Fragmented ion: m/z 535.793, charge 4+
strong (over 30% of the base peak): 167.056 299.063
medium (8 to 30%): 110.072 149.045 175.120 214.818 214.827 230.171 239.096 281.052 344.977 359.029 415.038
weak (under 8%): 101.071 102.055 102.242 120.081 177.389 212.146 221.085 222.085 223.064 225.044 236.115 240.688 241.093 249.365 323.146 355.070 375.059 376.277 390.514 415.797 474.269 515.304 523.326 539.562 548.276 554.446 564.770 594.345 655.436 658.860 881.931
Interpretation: (tmt)-GLDSNK(tmt)NEVNHAIDR, probability 90%
Elemental formula: C84[13C]8H152N26[15N]2O30 | Protein match: Leucine-rich repeat-containing protein 1 (LRRC1, Q9BTT6) | Residues: 505-519 | Protein's organism: Homo sapiens | Neutral mass: 2139.143 Da | Order taken from the database: G1-D3, S4-N7, V9-H11, A12-D14
What each peak is:
102.055 → imm(E)
110.072 → imm(H)
175.120 → y1+
230.171 → whole tag
474.269 → y4+
515.304 → b3+
594.345 → b7++
658.860 → b8++

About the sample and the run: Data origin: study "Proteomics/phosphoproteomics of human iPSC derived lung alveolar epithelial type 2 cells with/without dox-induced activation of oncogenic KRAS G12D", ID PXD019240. Source species: Homo sapiens. Tryptic digestion, TMT 10-plex labelling of eight samples, pooling, basic reversed-phase HPLC into 12 fractions; each fraction analysed directly for proteome and after phosphopeptide enrichment; HCD on Q Exactive HF-X; MaxQuant/Andromeda peak lists. Sample conditions: strain: iPSC line with NKX2-1 GFP and SFTPC tdTomato reporters; material: iPSC-derived alveolar epithelial type 2 cells; genotype: doxycycline-inducible KRAS G12D in AAVS1; extract: whole proteome; tmt mix: doxycycline vs vehicle. The digestion used trypsin. What were the spectra measured on? Q Exactive HF-X. Fragment peaks have been charge-reduced to 1+ wherever their charge could be determined.